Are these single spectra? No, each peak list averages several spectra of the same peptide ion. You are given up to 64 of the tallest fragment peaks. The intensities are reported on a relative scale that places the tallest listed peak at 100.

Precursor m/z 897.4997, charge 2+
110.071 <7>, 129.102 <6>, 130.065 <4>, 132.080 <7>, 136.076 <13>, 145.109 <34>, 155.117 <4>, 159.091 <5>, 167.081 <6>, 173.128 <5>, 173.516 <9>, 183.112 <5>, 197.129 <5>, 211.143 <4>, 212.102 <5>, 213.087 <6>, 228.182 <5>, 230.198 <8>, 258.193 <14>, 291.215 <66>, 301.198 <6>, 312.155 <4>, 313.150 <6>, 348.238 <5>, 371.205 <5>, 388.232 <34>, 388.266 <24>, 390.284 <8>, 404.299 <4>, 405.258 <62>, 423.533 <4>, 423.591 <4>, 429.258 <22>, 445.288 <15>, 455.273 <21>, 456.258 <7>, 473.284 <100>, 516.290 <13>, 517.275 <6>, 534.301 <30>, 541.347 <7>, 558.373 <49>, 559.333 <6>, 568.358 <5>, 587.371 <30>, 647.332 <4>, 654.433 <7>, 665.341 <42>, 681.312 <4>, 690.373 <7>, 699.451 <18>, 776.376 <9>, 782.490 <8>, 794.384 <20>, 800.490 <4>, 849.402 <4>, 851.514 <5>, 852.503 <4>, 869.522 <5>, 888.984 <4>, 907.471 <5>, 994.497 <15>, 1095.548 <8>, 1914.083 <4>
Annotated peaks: y1 +K(itraq4) (291.215), y2 +N (405.258), y3 +E (534.301), y4 +M (665.341), y5 +E (794.384), y6 +I (907.471), y7 +S (994.497), y8 +T (1095.548), b1 +(itraq4)-I (258.193), b3 +TN (473.284), b5 +LL (699.451), y2-NH3 (388.232), y3-H2O (516.290), y3-NH3 (517.275), y4-H2O (647.332), y5-H2O (776.376), b3-H2O (455.273), b3-NH3 (456.258), b4-H2O (568.358), b6-H2O (782.490), b7-H2O (869.522), a1 (230.198), a3 (445.288), precursor-NH3++ (888.984), cleaved tag (145.109)
Sequence: (itraq4)-ITNLLTSIEMENK(itraq4) (0.99)
Mods: an iTRAQ 4-plex tag on the N-terminus and an iTRAQ 4-plex tag on K13; Formula: C72[13C]6H136N18[15N]2O25S; Monoisotopic mass: 1792.9848 Da; Cleavages seen: 10 of 12; Stretches of unproven order: T2-N3

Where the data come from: Taxon: Plasmodium falciparum. Fragmentation type: HCD.